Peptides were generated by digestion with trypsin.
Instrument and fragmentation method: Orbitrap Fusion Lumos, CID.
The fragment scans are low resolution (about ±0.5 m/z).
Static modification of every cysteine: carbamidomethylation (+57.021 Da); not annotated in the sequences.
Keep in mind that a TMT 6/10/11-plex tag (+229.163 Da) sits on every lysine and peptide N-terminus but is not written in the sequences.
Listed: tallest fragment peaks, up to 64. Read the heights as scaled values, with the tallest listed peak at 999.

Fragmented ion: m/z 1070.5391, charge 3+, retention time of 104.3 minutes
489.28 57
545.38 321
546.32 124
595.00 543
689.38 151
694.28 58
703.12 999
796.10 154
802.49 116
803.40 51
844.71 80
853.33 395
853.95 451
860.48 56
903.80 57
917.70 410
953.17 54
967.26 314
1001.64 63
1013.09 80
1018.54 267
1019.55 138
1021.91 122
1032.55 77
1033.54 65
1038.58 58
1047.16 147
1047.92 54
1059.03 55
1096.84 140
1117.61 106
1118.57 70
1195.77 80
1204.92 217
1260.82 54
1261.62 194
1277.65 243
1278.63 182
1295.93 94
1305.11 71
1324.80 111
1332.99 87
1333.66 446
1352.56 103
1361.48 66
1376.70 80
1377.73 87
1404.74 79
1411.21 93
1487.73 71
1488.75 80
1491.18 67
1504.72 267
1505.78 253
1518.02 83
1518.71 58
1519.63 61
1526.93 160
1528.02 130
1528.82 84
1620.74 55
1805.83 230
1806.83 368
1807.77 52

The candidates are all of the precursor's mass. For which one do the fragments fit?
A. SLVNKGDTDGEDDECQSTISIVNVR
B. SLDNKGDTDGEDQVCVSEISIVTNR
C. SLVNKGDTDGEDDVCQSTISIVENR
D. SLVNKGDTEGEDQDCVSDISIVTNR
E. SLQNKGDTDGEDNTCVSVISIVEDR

B, namely SLDNKGDTDGEDQVCVSEISIVTNR. b and y ions matched to peaks: 7 for A, 26 for B, 6 for C, 11 for D and 8 for E.

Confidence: 99%
Peak annotations: y4 at 489.28; b3 at 545.38; b3 13C at 546.32; b7++ at 595.00; y6 at 689.38; b9++ at 703.12; b11++ at 796.10; y7 at 802.49; y7 13C at 803.40; b12++ at 853.33; b13++ at 917.70; b14++ at 967.26; y9 at 1018.54; y9 13C at 1019.55; b15++ at 1047.16; b16++ at 1096.84; y10 at 1117.61; y10 13C at 1118.57; b18-H2O++ at 1195.77; b18++ at 1204.92; y11 at 1277.65; y11 13C at 1278.63; b20++ at 1305.11; y22++ at 1332.99; b21++ at 1361.48; y12 at 1376.70; b9 at 1404.74; y13-NH3 at 1487.73; y13-NH3 13C at 1488.75; y13 at 1504.72; y13 13C at 1505.78; b24++ at 1518.71; y16 at 1805.83